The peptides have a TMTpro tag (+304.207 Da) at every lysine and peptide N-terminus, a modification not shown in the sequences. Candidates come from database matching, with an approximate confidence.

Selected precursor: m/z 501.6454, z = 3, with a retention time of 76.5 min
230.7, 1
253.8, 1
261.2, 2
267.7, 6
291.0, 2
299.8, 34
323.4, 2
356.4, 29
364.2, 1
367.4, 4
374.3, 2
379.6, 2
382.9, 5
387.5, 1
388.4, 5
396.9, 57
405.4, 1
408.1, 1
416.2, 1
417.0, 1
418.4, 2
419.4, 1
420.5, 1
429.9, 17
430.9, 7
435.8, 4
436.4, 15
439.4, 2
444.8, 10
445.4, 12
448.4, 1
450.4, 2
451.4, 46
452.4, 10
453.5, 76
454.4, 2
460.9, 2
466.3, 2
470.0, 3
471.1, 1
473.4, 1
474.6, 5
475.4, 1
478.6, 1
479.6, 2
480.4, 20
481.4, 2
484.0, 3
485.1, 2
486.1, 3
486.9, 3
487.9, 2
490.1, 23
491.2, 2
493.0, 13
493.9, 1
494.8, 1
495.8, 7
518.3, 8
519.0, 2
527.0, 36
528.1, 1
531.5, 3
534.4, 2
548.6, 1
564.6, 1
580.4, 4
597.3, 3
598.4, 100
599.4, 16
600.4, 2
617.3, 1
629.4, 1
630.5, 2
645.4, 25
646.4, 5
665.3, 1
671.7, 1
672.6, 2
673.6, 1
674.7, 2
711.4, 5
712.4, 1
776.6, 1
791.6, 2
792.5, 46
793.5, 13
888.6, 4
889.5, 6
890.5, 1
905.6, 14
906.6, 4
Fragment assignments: 598.4: y2 | 453.5: b5++ | 396.9: b4++ | 451.4: y1 | 792.5: b4 | 527.0: b6++ | 299.8: y2++ | 356.4: y3++ | 645.4: b3 | 429.9: y4++ | 599.4: y2 M+1 | 905.6: b5 | 793.5: b4 M+1 | 452.4: y1 M+1 | 711.4: y3 | 646.4: b3 M+1 | 906.6: b5 M+1 | 580.4: y2-H2O | 888.6: b5-NH3 | 486.9: y5++ | 531.5: b2 | 712.4: y3 M+1
Putative peptide: LLNFLM(+15.99)K
Reliability: 0.99
Mods: oxidation on M6; Calculated mass: 1501.9188 Da; Precursor mass error: -2.9 ppm; Share of listed intensity explained: 70%; Cleavages seen: 5 of 6; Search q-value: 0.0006; Protein's organism: Homo sapiens; Residues whose order the peaks leave open: L1-L2

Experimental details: Taxonomy: Homo sapiens. Digested with trypsin. Spectra from Orbitrap Fusion Lumos, fragmentation method CID. Fragments were measured at unit resolution, so match them within 0.5 m/z.